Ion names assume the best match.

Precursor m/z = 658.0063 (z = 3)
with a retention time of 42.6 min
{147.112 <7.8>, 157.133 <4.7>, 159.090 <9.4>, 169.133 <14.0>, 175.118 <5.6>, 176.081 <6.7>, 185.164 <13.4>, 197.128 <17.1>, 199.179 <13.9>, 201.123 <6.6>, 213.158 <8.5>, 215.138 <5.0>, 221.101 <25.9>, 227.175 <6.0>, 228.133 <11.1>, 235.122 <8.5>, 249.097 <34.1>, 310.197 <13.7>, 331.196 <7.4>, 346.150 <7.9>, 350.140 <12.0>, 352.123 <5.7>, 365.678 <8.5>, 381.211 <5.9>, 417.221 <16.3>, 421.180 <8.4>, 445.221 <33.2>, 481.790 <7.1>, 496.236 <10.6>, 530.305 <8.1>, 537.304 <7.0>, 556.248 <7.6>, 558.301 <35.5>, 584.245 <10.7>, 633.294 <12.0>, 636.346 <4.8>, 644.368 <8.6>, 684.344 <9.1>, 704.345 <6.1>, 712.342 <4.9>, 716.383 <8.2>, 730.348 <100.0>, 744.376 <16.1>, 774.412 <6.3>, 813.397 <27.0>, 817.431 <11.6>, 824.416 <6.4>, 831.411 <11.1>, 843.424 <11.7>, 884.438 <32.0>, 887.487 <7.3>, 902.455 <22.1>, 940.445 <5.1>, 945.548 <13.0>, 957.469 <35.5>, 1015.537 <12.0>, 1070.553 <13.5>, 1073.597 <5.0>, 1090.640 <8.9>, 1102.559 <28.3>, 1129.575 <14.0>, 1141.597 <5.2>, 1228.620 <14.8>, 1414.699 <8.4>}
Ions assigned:
y1: 147.112
immonium W: 159.090
int. PV-CO: 169.133
int. VI-CO: 185.164
int. PV: 197.128
int. VI: 213.158
a2: 221.101
int. IN: 228.133
b2: 249.097
b3: 346.150
y6++: 365.678
y3: 381.211
a4: 417.221
int. PHDA: 421.180
b4: 445.221
y4: 496.236
a5: 530.305
b5: 558.301
int. PHDAY: 584.245
y5: 633.294
y6-H2O: 712.342
a6: 716.383
y6: 730.348
b6: 744.376
b7-H2O: 813.397
b7: 831.411
y7: 843.424
b8-H2O: 884.438
b8: 902.455
y8-NH3: 940.445
y8: 957.469
b9: 1015.537
y9: 1070.553
b10: 1129.575
y10: 1141.597
y11: 1228.620
y12: 1414.699
Peptide call: [Gln->pyro-Glu]-QHPVIWSAINLPHDAYK
Reliability: firm, 99%
Elemental formula: C93H134N24O24; Theoretical neutral mass: 1971.0003 Da; Matched intensity: 73%; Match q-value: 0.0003; Precursor neutral mass: 1970.997 Da

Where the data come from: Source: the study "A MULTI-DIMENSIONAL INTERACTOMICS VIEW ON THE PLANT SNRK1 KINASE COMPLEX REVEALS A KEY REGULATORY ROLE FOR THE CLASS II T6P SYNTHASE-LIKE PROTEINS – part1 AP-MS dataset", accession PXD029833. Sampled organism(s): Arabidopsis thaliana. GSrhino tag affinity purification on IgG magnetic beads from total protein extracts (some with DSP cross-linking or digitonin, or TAP), on-bead or in-solution Trypsin/Lys-C digestion, label-free LC-MS/MS on LTQ Orbitrap Velos or Q Exactive. Proteins were cut into peptides with trypsin.